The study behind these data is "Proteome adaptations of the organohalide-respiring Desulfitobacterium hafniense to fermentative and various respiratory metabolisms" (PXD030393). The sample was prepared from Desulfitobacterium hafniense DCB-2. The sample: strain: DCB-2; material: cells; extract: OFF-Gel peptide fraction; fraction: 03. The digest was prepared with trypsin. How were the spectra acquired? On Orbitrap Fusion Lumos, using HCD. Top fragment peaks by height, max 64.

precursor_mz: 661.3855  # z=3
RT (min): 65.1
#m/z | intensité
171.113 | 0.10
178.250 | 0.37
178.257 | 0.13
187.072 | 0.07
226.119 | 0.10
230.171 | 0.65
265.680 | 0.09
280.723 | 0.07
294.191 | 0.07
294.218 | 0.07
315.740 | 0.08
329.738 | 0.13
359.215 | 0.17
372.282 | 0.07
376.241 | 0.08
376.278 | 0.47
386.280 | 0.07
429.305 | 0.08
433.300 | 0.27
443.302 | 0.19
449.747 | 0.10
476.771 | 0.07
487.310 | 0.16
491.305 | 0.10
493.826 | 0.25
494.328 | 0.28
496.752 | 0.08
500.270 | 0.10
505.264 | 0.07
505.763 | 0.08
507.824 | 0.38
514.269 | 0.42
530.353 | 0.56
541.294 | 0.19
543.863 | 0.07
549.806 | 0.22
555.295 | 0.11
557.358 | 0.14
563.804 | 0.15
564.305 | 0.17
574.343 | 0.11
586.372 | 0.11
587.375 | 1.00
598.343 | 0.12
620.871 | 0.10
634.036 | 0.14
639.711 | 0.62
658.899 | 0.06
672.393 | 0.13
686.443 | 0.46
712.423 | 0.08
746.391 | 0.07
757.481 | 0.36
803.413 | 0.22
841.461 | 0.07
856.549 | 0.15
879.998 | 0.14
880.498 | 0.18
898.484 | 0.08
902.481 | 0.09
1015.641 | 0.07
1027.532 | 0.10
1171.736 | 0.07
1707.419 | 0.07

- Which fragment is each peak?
  - y4, 587.38
- intact tag, 230.17
- y3, 530.35
- y1, 376.28
- y5, 686.44
- b7^2+, 514.27
- y6, 757.48
- y2, 433.30
- b8^2+ isotope, 564.31
- b2, 487.31
- y7, 856.55
- b8^2+, 563.80
- b8-NH3^2+, 555.30
- b7, 1027.53
- b6^2+, 449.75
- internal-VA, 171.11
- internal-PQ, 226.12
- y3^2+, 265.68
- b4, 712.42
- b6, 898.48
- b7-H2O^2+ isotope, 505.76
- internal-EG, 187.07
- b7-H2O^2+, 505.26
- b5, 841.46
- y4^2+, 294.19

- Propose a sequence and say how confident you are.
  EK[TMT6plex]PQEGEVVAVGPGK[TMT6plex], 0.99

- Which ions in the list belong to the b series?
  b2, b4, b5, b6, b7 and b8.

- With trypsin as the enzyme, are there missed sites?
  None.

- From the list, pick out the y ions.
  y1, y2, y3, y4, y5, y6 and y7.